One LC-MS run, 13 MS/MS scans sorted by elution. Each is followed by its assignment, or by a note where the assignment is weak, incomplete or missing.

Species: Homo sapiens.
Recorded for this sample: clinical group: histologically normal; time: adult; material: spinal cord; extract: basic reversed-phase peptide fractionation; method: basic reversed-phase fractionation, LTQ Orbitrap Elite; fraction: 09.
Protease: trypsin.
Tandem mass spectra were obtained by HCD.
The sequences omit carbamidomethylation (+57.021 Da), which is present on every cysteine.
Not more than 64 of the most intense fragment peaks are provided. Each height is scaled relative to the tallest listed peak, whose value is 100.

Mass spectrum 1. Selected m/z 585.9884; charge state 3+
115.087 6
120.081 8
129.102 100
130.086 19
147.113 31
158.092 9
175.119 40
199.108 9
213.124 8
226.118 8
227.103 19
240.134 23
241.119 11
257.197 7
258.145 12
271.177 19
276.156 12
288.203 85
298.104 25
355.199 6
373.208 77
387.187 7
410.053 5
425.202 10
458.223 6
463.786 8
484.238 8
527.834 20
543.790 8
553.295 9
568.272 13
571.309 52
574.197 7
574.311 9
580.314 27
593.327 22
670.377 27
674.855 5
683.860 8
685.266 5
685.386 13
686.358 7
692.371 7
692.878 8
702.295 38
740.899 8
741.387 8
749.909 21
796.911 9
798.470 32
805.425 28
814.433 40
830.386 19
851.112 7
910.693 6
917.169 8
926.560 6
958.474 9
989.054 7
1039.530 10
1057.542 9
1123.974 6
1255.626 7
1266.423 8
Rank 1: KEEAEDKKKVPTPEK, 0.99
Bonds covered: 12 of 14 | From protein: Neurofilament heavy polypeptide (NEFH, P12036)
Labelled peaks: 129.102 y1-H2O; 130.086 y1-NH3; 147.113 y1; 199.108 internal PT; 227.103 internal PE; 240.134 b2-H2O; 241.119 b2-NH3; 257.197 internal KK; 258.145 b2; 276.156 y2; 355.199 y3-H2O; 373.208 y3; 387.187 b3; 425.202 internal PTPE; 458.223 b4; 463.786 y8^2; 527.834 y9^2; 543.790 b9^2; 553.295 y5-H2O; 571.309 y5; 580.314 p-NH3^3; 593.327 b10^2; 670.377 y6; 683.860 b12-NH3^2; 685.266 b6-NH3; 685.386 y12^2; 692.371 b12^2; 692.878 b12^2 M+1; 702.295 b6; 740.899 b13^2; 741.387 y13-NH3^2; 749.909 y13^2; 796.911 b14-NH3^2; 798.470 y7; 805.425 b14^2; 814.433 y14^2; 830.386 b7; 926.560 y8; 958.474 b8

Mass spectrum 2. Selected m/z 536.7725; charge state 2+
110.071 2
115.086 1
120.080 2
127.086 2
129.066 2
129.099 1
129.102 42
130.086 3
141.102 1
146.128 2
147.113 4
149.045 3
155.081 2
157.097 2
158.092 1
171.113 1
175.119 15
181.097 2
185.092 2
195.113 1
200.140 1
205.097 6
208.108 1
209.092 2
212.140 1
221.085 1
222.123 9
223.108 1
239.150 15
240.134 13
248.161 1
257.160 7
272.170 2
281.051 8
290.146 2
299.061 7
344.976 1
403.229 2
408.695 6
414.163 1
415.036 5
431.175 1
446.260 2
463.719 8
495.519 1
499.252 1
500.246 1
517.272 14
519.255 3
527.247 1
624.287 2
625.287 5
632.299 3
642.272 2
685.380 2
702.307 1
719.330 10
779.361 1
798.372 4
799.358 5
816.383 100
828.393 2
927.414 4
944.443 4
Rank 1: KQPSN[+0.9840]NLDR, 0.99
Bonds covered: 8 of 8 | From protein: Protein kinase C alpha type (PRKCA, P17252)
Labelled peaks: 157.097 internal PS-CO; 158.092 y1-NH3; 175.119 y1; 185.092 internal PS; 239.150 b2-H2O; 240.134 b2-NH3; 257.160 b2; 290.146 y2; 403.229 y3; 408.695 y7^2; 414.163 internal PSN[+0.9840]N; 463.719 y8-H2O^2; 500.246 y4-NH3; 517.272 y4; 527.247 internal PSN[+0.9840]NL; 632.299 y5; 642.272 internal PSN[+0.9840]NLD; 702.307 y6-NH3; 719.330 y6; 798.372 y7-H2O; 799.358 y7-NH3; 816.383 y7; 927.414 y8-NH3; 944.443 y8

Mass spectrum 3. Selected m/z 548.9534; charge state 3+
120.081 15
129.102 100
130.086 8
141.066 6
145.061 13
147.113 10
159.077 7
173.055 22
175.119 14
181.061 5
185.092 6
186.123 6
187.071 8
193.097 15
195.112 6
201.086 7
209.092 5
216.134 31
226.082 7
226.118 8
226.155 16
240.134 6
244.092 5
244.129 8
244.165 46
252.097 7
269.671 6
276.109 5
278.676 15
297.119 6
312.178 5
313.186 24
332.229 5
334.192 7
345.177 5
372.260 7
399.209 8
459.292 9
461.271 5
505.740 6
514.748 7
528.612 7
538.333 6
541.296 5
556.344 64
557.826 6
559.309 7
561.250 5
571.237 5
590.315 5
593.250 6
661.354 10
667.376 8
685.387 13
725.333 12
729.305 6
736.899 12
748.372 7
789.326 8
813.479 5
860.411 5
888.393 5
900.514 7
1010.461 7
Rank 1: [+43.0058]-EDDKTLSKEPSKPK, 0.99
Bonds covered: 10 of 13 | From protein: Neurofilament heavy polypeptide (NEFH, P12036)
Labelled peaks: 129.102 y1-H2O; 130.086 y1-NH3; 145.061 a1; 147.113 y1; 173.055 b1; 226.155 y2-H2O; 244.165 y2; 269.671 y5-H2O^2; 278.676 y5^2; 313.186 internal PSK; 334.192 y6-H2O^2; 345.177 internal DKT; 372.260 y3; 459.292 y4; 538.333 y5-H2O; 556.344 y5; 557.826 y10^2; 667.376 y6-H2O; 685.387 y6; 736.899 y13^2; 813.479 y7; 900.514 y8

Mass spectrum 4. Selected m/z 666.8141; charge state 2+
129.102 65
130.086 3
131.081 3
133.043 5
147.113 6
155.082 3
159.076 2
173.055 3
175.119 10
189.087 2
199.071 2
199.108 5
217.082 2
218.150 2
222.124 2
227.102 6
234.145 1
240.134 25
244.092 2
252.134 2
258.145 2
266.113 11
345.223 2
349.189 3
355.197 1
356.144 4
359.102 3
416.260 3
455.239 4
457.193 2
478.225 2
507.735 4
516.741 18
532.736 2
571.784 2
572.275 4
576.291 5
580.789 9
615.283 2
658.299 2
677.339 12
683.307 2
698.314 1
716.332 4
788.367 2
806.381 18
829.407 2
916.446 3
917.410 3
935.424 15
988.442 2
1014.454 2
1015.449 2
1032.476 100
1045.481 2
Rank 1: [+43.0058]-EKPEETCAAVR, 0.99
Bonds covered: 9 of 10 | From protein: Catenin alpha-3 (CTNNA3, Q9UI47)
Labelled peaks: 133.043 Imm-C(cam); 173.055 b1; 175.119 y1; 199.108 internal PE-CO; 227.102 internal PE; 345.223 y3; 355.197 internal KPE; 356.144 internal PEE; 416.260 y4; 457.193 internal PEET; 507.735 y9-H2O^2; 516.741 y9^2; 571.784 y10-H2O^2; 572.275 y10-NH3^2; 576.291 y5; 580.789 y10^2; 658.299 p-NH3^2; 677.339 y6; 788.367 y7-H2O; 806.381 y7; 917.410 y8-H2O; 935.424 y8; 1015.449 y9-NH3; 1032.476 y9

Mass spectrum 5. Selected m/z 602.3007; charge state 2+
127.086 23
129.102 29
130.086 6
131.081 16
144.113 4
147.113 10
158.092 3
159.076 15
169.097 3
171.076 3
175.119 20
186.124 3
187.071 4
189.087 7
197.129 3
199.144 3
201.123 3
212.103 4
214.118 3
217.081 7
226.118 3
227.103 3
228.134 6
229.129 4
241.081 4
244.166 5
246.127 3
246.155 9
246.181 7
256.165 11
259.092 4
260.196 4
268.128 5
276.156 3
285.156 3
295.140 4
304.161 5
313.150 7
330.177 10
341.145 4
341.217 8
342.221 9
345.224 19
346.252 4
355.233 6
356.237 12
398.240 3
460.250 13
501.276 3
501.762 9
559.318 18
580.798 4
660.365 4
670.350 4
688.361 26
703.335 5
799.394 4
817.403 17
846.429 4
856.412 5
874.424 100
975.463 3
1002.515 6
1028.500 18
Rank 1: [+43.0058]-SAKGEEVDVAR, 0.99
Bonds covered: 9 of 10 | From protein: N(G),N(G)-dimethylarginine dimethylaminohydrolase 1 (DDAH1, O94760)
Labelled peaks: 158.092 y1-NH3; 159.076 internal GE-CO; 175.119 y1; 186.124 internal KG; 187.071 internal GE; 229.129 y2-NH3; 241.081 internal EE-H2O; 246.155 y2; 259.092 internal EE; 313.150 b3-NH3; 330.177 b3; 345.224 y3; 460.250 y4; 501.762 y9^2; 559.318 y5; 670.350 y6-H2O; 688.361 y6; 799.394 y7-H2O; 817.403 y7; 856.412 y8-H2O; 874.424 y8; 1002.515 y9

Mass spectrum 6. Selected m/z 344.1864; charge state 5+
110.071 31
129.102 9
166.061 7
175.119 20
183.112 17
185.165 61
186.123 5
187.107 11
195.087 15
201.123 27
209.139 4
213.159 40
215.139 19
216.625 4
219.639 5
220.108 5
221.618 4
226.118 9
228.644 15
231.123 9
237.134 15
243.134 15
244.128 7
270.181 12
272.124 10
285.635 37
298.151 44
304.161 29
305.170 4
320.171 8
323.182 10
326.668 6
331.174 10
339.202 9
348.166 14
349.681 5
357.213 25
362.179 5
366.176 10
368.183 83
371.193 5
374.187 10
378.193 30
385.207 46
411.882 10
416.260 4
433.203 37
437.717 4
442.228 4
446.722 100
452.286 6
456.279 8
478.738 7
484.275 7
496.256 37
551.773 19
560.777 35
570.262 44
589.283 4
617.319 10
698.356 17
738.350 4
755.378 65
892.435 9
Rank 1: VLGDVIEVHGKHEER, 0.99
Bonds covered: 13 of 14 | From protein: Alpha-crystallin B chain (CRYAB, P02511)
Labelled peaks: 110.071 Imm-H; 175.119 y1; 185.165 a2; 186.123 internal GK; 195.087 internal HG; 209.139 internal VH-CO; 213.159 b2; 215.139 internal IE-CO; 237.134 internal VH; 243.134 internal IE; 270.181 b3; 272.124 internal GDV; 285.635 y4^2; 298.151 y7^3; 304.161 y2; 323.182 internal HGK; 331.174 y8^3; 348.166 internal EVH-H2O; 349.681 y5^2; 357.213 a4; 366.176 internal EVH; 374.187 y9^3; 378.193 y6^2; 385.207 b4; 411.882 y10^3; 433.203 y3; 437.717 y7-H2O^2; 446.722 y7^2; 456.279 a5; 484.275 b5; 496.256 y8^2; 551.773 y9-H2O^2; 560.777 y9^2; 570.262 y4; 617.319 y10^2; 698.356 y5; 738.350 y6-NH3; 755.378 y6; 892.435 y7

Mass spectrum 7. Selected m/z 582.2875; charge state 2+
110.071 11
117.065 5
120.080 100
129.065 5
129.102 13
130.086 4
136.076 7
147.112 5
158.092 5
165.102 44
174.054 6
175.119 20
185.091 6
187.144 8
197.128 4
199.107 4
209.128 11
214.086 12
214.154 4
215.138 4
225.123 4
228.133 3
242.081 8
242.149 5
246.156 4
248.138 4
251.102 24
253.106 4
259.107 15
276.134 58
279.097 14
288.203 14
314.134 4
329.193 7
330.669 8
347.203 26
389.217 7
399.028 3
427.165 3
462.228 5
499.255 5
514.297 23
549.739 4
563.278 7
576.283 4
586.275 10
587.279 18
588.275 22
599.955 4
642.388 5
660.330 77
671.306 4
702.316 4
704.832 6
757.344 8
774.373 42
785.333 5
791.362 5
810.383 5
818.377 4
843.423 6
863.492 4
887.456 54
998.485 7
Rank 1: FQLNPTDTAR at M+1, 0.90
Bonds covered: 8 of 9 | From protein: Cytosolic iron-sulfur assembly component 3 (CIAO3, Q9H6Q4)
Labelled peaks: 120.080 Imm-F; 158.092 y1-NH3; 175.119 y1; 199.107 internal PT; 214.154 internal QL-CO; 228.133 internal LN; 242.149 internal QL; 246.156 y2; 248.138 a2; 259.107 b2-NH3; 276.134 b2; 314.134 internal PTD; 329.193 y3-H2O; 330.669 y6^2; 347.203 y3; 389.217 b3; 462.228 y4; 499.255 y9-H2O^2; 563.278 y5; 660.330 y6; 757.344 y7-NH3; 774.373 y7; 887.456 y8; 998.485 y9-NH3

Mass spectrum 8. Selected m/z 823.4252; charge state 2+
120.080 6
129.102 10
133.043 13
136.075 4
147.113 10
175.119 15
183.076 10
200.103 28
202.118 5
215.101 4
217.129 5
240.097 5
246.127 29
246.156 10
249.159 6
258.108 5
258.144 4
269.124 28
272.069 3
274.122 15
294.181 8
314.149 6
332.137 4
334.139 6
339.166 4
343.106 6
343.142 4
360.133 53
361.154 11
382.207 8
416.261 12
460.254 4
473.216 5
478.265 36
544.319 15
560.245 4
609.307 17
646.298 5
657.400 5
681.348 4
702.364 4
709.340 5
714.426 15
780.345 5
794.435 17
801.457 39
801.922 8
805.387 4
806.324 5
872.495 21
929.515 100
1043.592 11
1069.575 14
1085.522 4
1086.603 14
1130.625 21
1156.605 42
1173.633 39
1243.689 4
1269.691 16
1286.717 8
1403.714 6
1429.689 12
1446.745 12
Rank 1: AQCLSR[+0.9840]GASGIQGLAR, 0.99
Bonds covered: 13 of 15 | From protein: Calcyphosin (CAPS, Q13938)
Labelled peaks: 133.043 Imm-C(cam); 175.119 y1; 183.076 b2-NH3; 200.103 b2; 246.127 internal CL-CO; 246.156 y2; 258.144 internal SGI; 274.122 internal CL; 332.137 a3; 343.106 b3-NH3; 343.142 internal CLS-H2O; 360.133 b3; 361.154 internal CLS; 416.261 y4; 473.216 b4; 544.319 y5; 560.245 b5; 657.400 y6; 714.426 y7; 801.457 y8; 872.495 y9; 929.515 y10; 1069.575 y11-NH3; 1086.603 y11; 1156.605 y12-NH3; 1173.633 y12; 1269.691 y13-NH3; 1286.717 y13; 1446.745 y14

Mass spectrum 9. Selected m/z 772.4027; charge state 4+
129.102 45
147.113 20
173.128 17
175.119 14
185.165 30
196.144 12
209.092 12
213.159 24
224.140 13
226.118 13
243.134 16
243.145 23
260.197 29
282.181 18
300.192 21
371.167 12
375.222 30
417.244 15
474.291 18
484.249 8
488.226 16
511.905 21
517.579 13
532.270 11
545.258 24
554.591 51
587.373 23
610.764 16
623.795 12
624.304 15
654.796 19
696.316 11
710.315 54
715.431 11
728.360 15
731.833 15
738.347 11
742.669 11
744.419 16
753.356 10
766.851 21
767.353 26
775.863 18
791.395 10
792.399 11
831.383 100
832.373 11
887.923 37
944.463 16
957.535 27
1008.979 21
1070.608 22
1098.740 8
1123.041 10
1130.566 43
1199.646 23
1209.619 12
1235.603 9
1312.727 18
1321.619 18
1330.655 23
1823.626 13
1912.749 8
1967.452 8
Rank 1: KNPPSARN[+0.9840]GGHETDAQILELNQQLVDLK, 0.98
Bonds covered: 15 of 27 | From protein: Microtubule-associated protein RP/EB family member 3 (MAPRE3, Q9UPY8)
Labelled peaks: 129.102 y1-H2O; 147.113 y1; 185.165 internal LV-CO; 213.159 internal LV; 226.118 b2-NH3; 243.134 internal LE; 243.145 b2; 260.197 y2; 371.167 internal NQQ; 375.222 y3; 474.291 y4; 484.249 internal LNQQ; 488.226 b14^3; 511.905 b15^3; 554.591 b16^3; 587.373 y5; 623.795 b12^2; 624.304 internal PPSARN[+0.9840]; 715.431 y6; 731.833 b14^2; 767.353 b15^2; 791.395 b22^3; 831.383 b16^2; 887.923 b17^2; 944.463 b18^2; 957.535 y8; 1008.979 b19^2; 1070.608 y9; 1199.646 y10; 1312.727 y11

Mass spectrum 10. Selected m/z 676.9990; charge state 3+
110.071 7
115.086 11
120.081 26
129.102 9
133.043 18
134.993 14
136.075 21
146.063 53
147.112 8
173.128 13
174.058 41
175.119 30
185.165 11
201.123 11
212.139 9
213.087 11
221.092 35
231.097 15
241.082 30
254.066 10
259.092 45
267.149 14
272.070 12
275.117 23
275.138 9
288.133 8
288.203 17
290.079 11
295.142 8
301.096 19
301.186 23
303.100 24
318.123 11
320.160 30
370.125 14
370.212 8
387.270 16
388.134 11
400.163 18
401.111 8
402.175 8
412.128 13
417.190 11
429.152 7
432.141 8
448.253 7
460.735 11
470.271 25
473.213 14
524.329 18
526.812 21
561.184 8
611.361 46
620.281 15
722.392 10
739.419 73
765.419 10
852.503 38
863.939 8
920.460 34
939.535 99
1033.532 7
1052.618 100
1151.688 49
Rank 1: [+43.0058]-MEEECRVLSIQSHVIR, 0.90
Bonds covered: 10 of 15 | From protein: Pyridoxal kinase (PDXK, O00764)
Labelled peaks: 110.071 Imm-H; 133.043 Imm-C(cam); 173.128 internal LS-CO; 175.119 y1; 201.123 internal LS; 231.097 internal EE-CO; 241.082 internal EE-H2O; 259.092 internal EE; 272.070 internal EC-H2O; 288.203 y2; 290.079 internal EC; 370.125 internal EEE-H2O; 370.212 y6^2; 387.270 y3; 388.134 internal EEE; 470.271 y8^2; 524.329 y4; 526.812 y9^2; 611.361 y5; 722.392 y6-NH3; 739.419 y6; 852.503 y7; 939.535 y8; 1052.618 y9; 1151.688 y10

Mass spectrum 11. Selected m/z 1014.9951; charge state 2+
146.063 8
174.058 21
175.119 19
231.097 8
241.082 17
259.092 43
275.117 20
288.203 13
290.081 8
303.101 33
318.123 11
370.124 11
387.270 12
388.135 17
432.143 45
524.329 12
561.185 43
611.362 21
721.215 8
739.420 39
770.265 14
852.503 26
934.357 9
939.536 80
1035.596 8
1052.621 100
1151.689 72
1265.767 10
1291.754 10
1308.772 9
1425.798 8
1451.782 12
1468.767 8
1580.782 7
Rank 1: [+43.0058]-MEEECRVLSIQSHVIR, 0.90
Bonds covered: 10 of 15 | From protein: Pyridoxal kinase (PDXK, O00764)
Labelled peaks: 175.119 y1; 231.097 internal EE-CO; 241.082 internal EE-H2O; 259.092 internal EE; 288.203 y2; 290.081 internal EC; 370.124 internal EEE-H2O; 387.270 y3; 388.135 internal EEE; 524.329 y4; 611.362 y5; 739.420 y6; 852.503 y7; 939.536 y8; 1035.596 y9-NH3; 1052.621 y9; 1151.689 y10

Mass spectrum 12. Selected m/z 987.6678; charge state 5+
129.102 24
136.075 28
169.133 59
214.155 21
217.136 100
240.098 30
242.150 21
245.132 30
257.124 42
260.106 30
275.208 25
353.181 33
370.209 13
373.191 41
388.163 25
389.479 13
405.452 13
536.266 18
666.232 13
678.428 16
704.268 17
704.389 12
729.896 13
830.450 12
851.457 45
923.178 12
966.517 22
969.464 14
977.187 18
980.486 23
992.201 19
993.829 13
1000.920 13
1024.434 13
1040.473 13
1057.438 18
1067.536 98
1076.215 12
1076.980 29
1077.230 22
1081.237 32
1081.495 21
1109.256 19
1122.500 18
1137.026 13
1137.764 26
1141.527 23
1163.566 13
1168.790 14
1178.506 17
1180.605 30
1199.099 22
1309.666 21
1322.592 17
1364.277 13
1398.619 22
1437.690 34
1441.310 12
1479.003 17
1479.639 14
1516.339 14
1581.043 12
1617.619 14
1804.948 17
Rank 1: LMQQLQDLEECREELDTDEYEETKKETLEQLSEFNDSLKK, 0.60
Labelled peaks: 129.102 y1-H2O; 136.075 Imm-Y; 217.136 a2; 245.132 b2; 275.208 y2; 370.209 internal QQL; 373.191 b3; 388.163 internal MQQ; 704.389 y6; 851.457 y7; 980.486 y8; 1067.536 y9; 1180.605 y10; 1516.339 b37^3

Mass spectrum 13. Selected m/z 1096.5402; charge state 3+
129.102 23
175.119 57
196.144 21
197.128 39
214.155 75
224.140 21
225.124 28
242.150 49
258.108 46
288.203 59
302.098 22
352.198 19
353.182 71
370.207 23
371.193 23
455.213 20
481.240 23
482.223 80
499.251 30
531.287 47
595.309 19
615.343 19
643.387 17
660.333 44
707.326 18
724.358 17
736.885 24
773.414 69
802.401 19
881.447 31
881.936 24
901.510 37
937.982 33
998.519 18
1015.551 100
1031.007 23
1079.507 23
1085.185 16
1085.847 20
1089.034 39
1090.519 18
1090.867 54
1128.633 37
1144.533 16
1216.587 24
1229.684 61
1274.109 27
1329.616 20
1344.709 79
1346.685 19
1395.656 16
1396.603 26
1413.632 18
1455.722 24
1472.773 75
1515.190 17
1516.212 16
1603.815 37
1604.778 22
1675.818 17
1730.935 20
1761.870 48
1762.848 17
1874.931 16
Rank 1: QLQELEDKQN[+0.9840]ADISAMQDTINKLENELR, 0.70 or QLQELEDKQ[+0.9840]NADISAMQDTINKLENELR, 0.30
Too few site-determining ions to place the modification firmly.
From protein: Neurofilament light polypeptide (NEFL, P07196)
Labelled peaks (first sequence): 175.119 y1; 214.155 a2; 224.140 b2-H2O; 225.124 b2-NH3; 242.150 b2; 258.108 internal QE; 288.203 y2; 302.098 internal N[+0.9840]AD; 352.198 b3-H2O; 353.182 b3-NH3; 370.207 b3; 371.193 internal LQE; 481.240 b4-H2O; 482.223 b4-NH3; 499.251 b4; 531.287 y4; 595.309 b5-NH3; 615.343 y10^2; 660.333 y5; 707.326 b12^2; 724.358 b6-NH3; 736.885 y12^2; 773.414 y6; 802.401 y13^2; 881.447 y15^2; 901.510 y7; 937.982 y16^2; 998.519 y8-NH3; 1015.551 y8; 1031.007 y18^2; 1079.507 y19-H2O^2; 1090.519 p-H2O^3; 1090.867 p-NH3^3; 1128.633 y9; 1216.587 y21^2; 1229.684 y10; 1274.109 y22^2; 1329.616 y23-H2O^2; 1344.709 y11; 1395.656 b12-H2O; 1396.603 b12-NH3; 1413.632 b12; 1455.722 y12-NH3; 1472.773 y12; 1603.815 y13; 1761.870 y15; 1874.931 y16